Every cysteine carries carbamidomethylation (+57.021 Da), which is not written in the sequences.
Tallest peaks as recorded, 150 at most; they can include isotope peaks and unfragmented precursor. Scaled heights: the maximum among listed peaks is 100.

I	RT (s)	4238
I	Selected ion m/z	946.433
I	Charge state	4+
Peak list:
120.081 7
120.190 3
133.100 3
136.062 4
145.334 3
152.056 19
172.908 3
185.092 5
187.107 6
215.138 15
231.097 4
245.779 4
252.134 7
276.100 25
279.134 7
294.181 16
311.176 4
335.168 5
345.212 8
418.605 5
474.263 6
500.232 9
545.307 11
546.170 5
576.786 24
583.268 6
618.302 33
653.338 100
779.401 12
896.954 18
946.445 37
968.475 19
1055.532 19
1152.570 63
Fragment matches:
653.34  y5
968.48  y8 +SLD
1055.53  y9 +S
1152.57  y10 +P
576.79  y10 2+
779.40  b7
618.30  y11-H3PO4 2+
896.95  b17-H3PO4 2+
185.09  internal-PS
500.23  internal-PSSLD
120.08  immonium F
Interpretation: ESQLAHIKDEPPPLS[Phospho]PAPLT[Phospho]PAT[Phospho]PSSLDPFFSR - outside chance; alternatively ES[Phospho]QLAHIKDEPPPLSPAPLT[Phospho]PAT[Phospho]PSSLDPFFSR - outside chance; alternatively ES[Phospho]QLAHIKDEPPPLS[Phospho]PAPLTPAT[Phospho]PSSLDPFFSR - outside chance
Too few site-determining ions to place the modification firmly.

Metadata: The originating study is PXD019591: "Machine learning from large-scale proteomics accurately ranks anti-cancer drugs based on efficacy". Derived from Homo sapiens. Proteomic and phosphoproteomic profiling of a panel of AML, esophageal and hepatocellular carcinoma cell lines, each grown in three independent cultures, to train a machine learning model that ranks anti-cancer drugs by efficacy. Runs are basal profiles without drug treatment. Enzyme: trypsin. Acquisition was done on Q Exactive Plus.